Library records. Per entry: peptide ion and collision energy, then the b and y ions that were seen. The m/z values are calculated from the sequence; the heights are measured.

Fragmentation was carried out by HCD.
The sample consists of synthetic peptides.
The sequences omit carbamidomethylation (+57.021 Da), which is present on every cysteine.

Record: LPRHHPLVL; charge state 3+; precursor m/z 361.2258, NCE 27
132.102,0.510 y1
211.144,0.190 b2
231.170,0.040 y2
321.185,0.560 b5++
367.245,0.040 b3
369.712,0.740 b6++
426.254,0.910 b7++
475.788,0.160 b8++
504.304,0.260 b4
641.363,1.000 b5
738.416,0.010 b6
851.500,0.020 b7

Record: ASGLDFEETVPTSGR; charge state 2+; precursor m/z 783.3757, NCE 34
159.076,0.040 b2
175.119,0.040 y1
216.098,0.060 b3
232.140,0.040 y2
319.172,0.040 y3
329.182,0.030 b4
420.220,0.030 y4
444.209,0.070 b5
517.273,1.000 y5
591.277,0.030 b6
616.341,0.170 y6
717.389,0.300 y7
720.320,0.020 b7
846.432,0.380 y8
849.362,0.010 b8
975.474,0.380 y9
1122.543,0.300 y10
1237.570,0.310 y11
1407.675,0.020 y13

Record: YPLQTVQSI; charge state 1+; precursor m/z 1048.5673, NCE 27
132.102,0.020 y1
261.123,0.180 b2
347.193,0.140 y3
374.207,0.160 b3
446.261,0.030 y4
502.266,0.820 b4
547.309,0.050 y5
603.314,0.610 b5
675.367,0.190 y6
702.382,1.000 b6
788.451,0.050 y7
830.441,0.800 b7
885.504,0.200 y8
917.473,0.310 b8

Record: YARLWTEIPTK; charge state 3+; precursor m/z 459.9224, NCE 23
147.113,0.080 y1
173.110,0.050 y3++
229.652,0.060 y4++
235.108,0.070 b2
248.160,0.060 y2
252.650,0.010 b4++
344.697,0.210 y6++
345.213,1.000 y3
345.690,0.390 b5++
391.209,0.050 b3
396.214,0.210 b6++
437.737,0.040 y7++
458.297,0.450 y4
460.735,0.230 b7++
504.293,0.100 b4
517.277,0.090 b8++
572.330,0.410 y9++
587.340,0.500 y5
607.848,0.850 y10++
688.388,0.550 y6
690.372,0.280 b5
791.420,0.110 b6
874.467,0.020 y7
920.462,0.410 b7
1033.547,0.050 b8

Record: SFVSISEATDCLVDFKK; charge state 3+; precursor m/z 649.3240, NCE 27
147.113,0.040 y1
235.108,0.700 b2
275.208,0.040 y2
334.176,0.110 b3
421.208,0.040 b4
422.276,0.080 y3
537.303,0.110 y4
563.284,0.020 y9++
598.803,0.070 y10++
636.372,0.060 y5
663.324,0.070 y11++
706.840,0.490 y12++
749.456,0.030 y6
763.382,0.250 y13++
806.898,1.000 y14++
856.432,0.990 y15++
909.486,0.080 y7
1024.513,0.060 y8
1125.561,0.120 y9
1196.598,0.100 y10
1325.641,0.030 y11
1412.673,0.080 y12

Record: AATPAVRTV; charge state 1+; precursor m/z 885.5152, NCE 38
143.081,0.597 b2
219.134,0.597 y2
244.129,0.925 b3
341.182,0.463 b4
375.235,0.687 y3
412.219,0.880 b5
511.287,0.552 b6
642.393,0.925 y6
667.389,1.000 b7
768.436,0.373 b8

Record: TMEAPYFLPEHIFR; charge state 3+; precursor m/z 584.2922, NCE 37
175.119,0.070 y1
233.095,0.280 b2
286.669,0.040 y4++
322.187,0.060 y2
362.138,0.110 b3
399.716,0.120 y6++
433.175,0.010 b4
435.271,0.060 y3
456.259,0.040 y7++
572.330,0.200 y4
611.324,0.010 y9++
659.851,0.030 y10++
701.373,0.060 y5
798.426,1.000 y6
911.510,0.250 y7
1058.578,0.290 y8
1221.641,0.110 y9
1318.694,0.040 y10

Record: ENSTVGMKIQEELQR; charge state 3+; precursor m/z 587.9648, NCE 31
175.119,0.090 y1
244.093,0.080 b2
303.178,0.040 y2
416.262,0.070 y3
522.296,0.250 y8++
545.304,0.130 y4
587.816,0.190 y9++
616.327,1.000 y10++
665.861,0.500 y11++
674.347,0.210 y5
716.385,0.250 y12++
759.901,0.410 y13++
802.405,0.360 y6
816.922,0.030 y14++
915.489,0.330 y7
1231.646,0.040 y10

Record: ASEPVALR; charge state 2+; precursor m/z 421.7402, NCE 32
159.076,0.100 b2
175.119,0.480 y1
278.184,0.210 y5++
288.203,0.080 y2
359.240,0.320 y3
458.309,0.250 y4
555.361,1.000 y5
684.404,0.120 y6
771.436,0.050 y7

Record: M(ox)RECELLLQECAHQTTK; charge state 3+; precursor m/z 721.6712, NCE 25
349.208,0.200 y3
418.175,0.400 b6++
474.717,0.600 b7++
477.267,0.200 y4
531.260,0.400 b8++
551.751,0.200 y9++
608.293,0.400 y10++
614.326,0.400 y5
685.363,0.200 y6
721.377,0.800 y12++
835.344,0.800 b6
845.393,0.600 y7
907.903,0.200 b14++
948.428,1.000 b7
974.436,0.800 y8
1061.512,0.400 b8
1102.495,0.600 y9
1215.579,0.200 y10

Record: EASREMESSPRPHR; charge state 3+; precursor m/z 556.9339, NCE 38
175.119,1.000 y1
331.696,0.120 y5++
409.231,0.390 y3
418.728,0.660 y7++
444.220,0.070 b4
548.769,0.220 y9++
613.291,0.200 y10++
630.786,0.190 b11++
704.303,0.100 b6
734.857,0.080 y12++
747.841,0.570 b13++
833.346,0.280 b7
920.378,0.080 b8

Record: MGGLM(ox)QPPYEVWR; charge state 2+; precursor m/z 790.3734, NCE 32
175.119,0.040 y1
189.069,0.020 b2
246.091,0.120 b3
359.175,0.050 b4
361.198,0.070 y2
460.267,0.060 y3
473.743,0.090 y7++
506.210,0.060 b5
589.309,0.040 y4
634.269,0.050 b6
752.373,0.020 y5
849.425,0.160 y6
946.478,1.000 y7
1074.537,0.140 y8
1221.572,0.050 y9